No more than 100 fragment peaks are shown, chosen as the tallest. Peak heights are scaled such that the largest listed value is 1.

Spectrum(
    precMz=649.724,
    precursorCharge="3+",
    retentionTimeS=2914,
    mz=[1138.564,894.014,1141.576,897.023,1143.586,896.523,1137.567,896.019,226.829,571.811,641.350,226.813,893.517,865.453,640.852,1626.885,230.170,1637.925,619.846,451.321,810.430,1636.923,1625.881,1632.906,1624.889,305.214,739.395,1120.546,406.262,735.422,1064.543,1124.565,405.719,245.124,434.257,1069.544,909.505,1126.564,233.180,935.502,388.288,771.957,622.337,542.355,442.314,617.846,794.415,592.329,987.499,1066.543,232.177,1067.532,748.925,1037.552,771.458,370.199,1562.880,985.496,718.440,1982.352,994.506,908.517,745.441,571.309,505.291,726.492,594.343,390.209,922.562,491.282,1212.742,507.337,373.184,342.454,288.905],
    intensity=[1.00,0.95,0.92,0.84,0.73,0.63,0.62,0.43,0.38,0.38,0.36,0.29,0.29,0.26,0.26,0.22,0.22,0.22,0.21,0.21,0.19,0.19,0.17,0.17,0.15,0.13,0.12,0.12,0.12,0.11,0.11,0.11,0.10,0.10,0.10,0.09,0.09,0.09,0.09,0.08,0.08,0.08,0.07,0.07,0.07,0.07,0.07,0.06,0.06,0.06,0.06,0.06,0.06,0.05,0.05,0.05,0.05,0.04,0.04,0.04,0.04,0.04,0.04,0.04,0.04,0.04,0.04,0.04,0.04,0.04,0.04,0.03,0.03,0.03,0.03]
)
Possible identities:
* (+304.21)-TSELEAEK(+304.21)K(+304.21) (prob. 90%)
Modified residues: a TMTpro tag on the N-terminus, a TMTpro tag on K8 and a TMTpro tag on K9
Molecular formula: C67[13C]21H150N14[15N]6O27
Intensity explained: 9%
Cleavages seen: 7 of 8
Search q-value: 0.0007
Source protein: Outer membrane protein beta-barrel domain-containing protein (Bd0101, Q6MRH9)
Residues: 67-75
Order taken from the database: S2-E3
Annotation:
ion	m/z
y1	451.32
cleaved tag	305.21
b1	406.26
b4	735.42
b7	1064.54
b6	935.50
y8^2 iso1	771.96
b3	622.34
y4^2	542.36
y2^2	442.31
b8^2	748.93
y8^2	771.46
a3	594.34
y5	1212.74
Probable co-eluting peptide: (+304.21)-EASFAVGASR [z=2] - y4 390.21, b3 592.33, b4 739.40, y8 794.42, b5 810.43, y9 865.45, b6 909.51

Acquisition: Organism of origin: Bdellovibrio bacteriovorus HD100. The sample was digested using trypsin. The mass spectrometer was Orbitrap Fusion Lumos.